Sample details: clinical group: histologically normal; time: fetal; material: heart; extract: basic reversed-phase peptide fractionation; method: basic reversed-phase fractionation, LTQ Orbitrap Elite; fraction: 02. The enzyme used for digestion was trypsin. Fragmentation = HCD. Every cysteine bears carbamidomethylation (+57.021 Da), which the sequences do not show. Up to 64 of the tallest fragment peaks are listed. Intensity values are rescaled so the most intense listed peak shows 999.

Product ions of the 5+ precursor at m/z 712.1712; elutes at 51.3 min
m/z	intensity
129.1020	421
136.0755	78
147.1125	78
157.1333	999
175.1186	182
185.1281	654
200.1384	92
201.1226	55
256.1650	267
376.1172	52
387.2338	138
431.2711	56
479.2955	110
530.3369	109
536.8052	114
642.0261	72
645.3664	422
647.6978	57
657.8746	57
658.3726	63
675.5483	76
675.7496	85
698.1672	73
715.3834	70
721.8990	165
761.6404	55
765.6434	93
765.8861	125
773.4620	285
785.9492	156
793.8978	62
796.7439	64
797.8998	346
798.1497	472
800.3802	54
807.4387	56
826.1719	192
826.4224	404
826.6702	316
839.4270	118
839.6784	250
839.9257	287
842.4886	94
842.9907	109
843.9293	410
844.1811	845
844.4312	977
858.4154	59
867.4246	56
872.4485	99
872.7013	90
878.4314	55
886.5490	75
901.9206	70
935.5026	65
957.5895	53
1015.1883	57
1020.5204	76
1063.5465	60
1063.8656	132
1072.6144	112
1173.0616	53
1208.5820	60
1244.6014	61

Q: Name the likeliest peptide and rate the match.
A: ALALECERVKEDSDEQIKQLEDALKDVQKR
Match confidence: high
Lower-ranked matches: none in contention

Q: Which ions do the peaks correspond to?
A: y1 (175.12); y3 (431.27); y4 (530.34); y5 (645.37); y6 (773.46); y6^2 (387.23); y7 (886.55); y8 (957.59); y8^2 (479.30); y9 (1072.61); y9^2 (536.81); y11^2 (657.87); y12^2 (721.90); y13^2 (785.95); y14^2 (842.49); y16^3 (647.70); y25^3 (1020.52); y26^3 (1063.55); b2 (185.13); b3 (256.17); b22^3 (867.42); b14-17^2 (800.38); a2 (157.13); y11^2 13C (658.37); y14^2 13C (842.99)

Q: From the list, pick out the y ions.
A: y1, y3, y4, y5, y6, y7, y8, y9, y11, y12, y13, y14, y16, y25 and y26.

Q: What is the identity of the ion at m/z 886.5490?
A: The signal at m/z 886.5490 corresponds to y7, namely the last 7 residues (LKDVQKR), charge 1+.

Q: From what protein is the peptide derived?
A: Uveal autoantigen with coiled-coil domains and ankyrin repeats (UACA, Q9BZF9), residues 476 to 505.